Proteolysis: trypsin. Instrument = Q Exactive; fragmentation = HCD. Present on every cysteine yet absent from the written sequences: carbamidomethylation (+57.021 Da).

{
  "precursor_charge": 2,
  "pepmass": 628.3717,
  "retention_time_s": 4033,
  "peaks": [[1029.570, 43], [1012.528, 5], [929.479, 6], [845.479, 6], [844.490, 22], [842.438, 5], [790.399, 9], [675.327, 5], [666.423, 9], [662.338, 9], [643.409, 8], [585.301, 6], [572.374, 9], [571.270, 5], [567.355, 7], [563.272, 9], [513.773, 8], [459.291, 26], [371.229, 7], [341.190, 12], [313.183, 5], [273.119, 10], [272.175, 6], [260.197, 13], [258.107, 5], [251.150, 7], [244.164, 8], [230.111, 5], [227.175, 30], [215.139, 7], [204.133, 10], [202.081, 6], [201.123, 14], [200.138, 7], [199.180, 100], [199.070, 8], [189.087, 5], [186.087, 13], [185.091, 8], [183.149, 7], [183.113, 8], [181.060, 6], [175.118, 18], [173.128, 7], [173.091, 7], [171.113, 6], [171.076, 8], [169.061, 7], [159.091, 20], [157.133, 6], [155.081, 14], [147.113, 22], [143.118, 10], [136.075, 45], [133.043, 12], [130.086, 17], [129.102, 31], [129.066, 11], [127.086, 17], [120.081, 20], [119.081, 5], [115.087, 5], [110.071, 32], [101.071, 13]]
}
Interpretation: LIGQSNAIAQLK - confident, 99%
PTMs: none | Molecular formula: C55H98N16O17 | Precursor error: -0.6 ppm | Explained intensity: 43% | Cleavages seen: 7 of 11 | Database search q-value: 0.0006 | Precursor neutral mass: 1254.729 Da | Residues the ladder does not order: G3-Q4, S5-N6, A9-Q10
Marked peaks:
ion	m/z
imm(Q)	101.071
y1-H2O	129.102
y1-NH3	130.086
y1	147.113
a2	199.180
b2	227.175
y2	260.197
internal GQS	273.119
internal IAQ	313.183
y3-NH3	371.229
y4	459.291
y5	572.374
y6	643.409
y8	844.490
y10-NH3	1012.528
y10	1029.570